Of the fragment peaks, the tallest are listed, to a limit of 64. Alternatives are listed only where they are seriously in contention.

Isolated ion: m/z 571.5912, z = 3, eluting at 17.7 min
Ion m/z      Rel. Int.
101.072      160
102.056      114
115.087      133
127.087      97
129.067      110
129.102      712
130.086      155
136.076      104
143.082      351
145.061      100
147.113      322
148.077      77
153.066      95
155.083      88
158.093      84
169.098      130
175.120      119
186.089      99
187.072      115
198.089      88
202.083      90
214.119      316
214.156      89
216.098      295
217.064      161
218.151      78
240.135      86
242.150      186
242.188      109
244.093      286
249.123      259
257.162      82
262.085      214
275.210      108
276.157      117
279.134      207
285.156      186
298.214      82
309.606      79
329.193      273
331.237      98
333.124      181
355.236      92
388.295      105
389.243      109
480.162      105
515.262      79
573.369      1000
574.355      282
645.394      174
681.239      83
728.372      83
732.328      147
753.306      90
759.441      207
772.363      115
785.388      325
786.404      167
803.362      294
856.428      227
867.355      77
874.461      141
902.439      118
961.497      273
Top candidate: M[Oxidation]NAM[Oxidation]SNASDNAGELKK (confident, 99%)
Molecular formula: C66H113N21O28S2 | Calculated monoisotopic mass: 1711.7505 Da | Share of listed intensity explained: 29% | Bonds covered: 12 of 15 | Taxon: Chlorella vulgaris | Neutral mass: 1711.752 Da | Residues whose order the peaks leave open: M1-N2, S5-N6, G12-E13
Labelled peaks:
  102.056 Imm-E
  129.102 y1-H2O
  130.086 y1-NH3
  147.113 y1
  198.089 b2-CH4SO
  262.085 b2
  275.210 y2
  333.124 b3
  388.295 y3
  480.162 b4
  574.355 y5
  645.394 y6
  681.239 b6
  759.441 y7
  874.461 y8
  961.497 y9

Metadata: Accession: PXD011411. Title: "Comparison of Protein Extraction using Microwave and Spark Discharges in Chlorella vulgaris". Organism of origin: Chlorella vulgaris. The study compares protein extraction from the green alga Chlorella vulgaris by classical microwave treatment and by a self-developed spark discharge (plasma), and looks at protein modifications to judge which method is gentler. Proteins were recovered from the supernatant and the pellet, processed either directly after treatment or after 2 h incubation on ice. Recorded for this sample: material: whole cells; treatment: spark discharge; extract: pellet; time: directly processed. Cleaved with trypsin. Peptides were fragmented with HCD and the spectra were recorded on Q Exactive.